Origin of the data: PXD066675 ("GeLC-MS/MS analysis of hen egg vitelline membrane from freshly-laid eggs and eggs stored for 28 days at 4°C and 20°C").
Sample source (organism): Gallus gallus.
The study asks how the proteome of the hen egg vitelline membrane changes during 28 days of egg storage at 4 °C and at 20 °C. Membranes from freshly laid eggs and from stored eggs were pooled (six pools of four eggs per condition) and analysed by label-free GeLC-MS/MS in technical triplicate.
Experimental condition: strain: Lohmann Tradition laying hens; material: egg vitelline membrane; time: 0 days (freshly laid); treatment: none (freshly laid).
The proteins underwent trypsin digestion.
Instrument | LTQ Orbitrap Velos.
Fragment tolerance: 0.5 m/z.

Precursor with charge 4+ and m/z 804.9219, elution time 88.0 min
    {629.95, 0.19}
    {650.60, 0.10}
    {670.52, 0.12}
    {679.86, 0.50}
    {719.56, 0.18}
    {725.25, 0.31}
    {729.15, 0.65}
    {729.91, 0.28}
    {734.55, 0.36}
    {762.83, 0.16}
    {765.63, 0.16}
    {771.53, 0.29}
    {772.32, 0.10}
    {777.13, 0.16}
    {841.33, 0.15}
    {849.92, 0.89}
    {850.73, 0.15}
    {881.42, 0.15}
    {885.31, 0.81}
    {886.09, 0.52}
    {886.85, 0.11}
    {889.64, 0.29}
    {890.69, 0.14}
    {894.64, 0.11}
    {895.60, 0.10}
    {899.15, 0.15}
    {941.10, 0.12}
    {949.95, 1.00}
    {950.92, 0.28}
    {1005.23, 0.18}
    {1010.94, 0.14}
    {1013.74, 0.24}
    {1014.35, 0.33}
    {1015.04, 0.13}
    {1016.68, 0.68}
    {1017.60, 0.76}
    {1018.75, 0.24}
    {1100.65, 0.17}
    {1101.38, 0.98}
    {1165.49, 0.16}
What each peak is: 629.95 [y11(2+)], 650.60 [y6], 719.56 [b8], 725.25 [b14(2+)], 729.15 [y13(2+)], 765.63 [y7], 849.92 [y15(2+)], 881.42 [b17(2+)], 885.31 [y16(2+)], 889.64 [b10], 890.69 [b10 iso1], 899.15 [y24(3+)], 949.95 [y17(2+)], 1013.74 [y18(2+)], 1016.68 [y28(3+)], 1017.60 [b11], 1018.75 [b11 iso1], 1100.65 [y19(2+)]
Leading candidate: AVAGSHPVAVQC(pam)QEAQLVVTVHRDLFGTGR, very likely, 90%
Molecular formula: C139H226N44O42S
Intensity explained: 57%
Cleavages seen: 13 of 29
Protein match: Zona pellucida sperm-binding protein 3 (ZP3, P79762)
Taxon: Gallus gallus
Precursor neutral mass: 3215.658 Da
Order not shown by the fragments: A1-V2, A3-H6, P7-V8, A9-V10, Q16-L17, T20-R23, L25-R30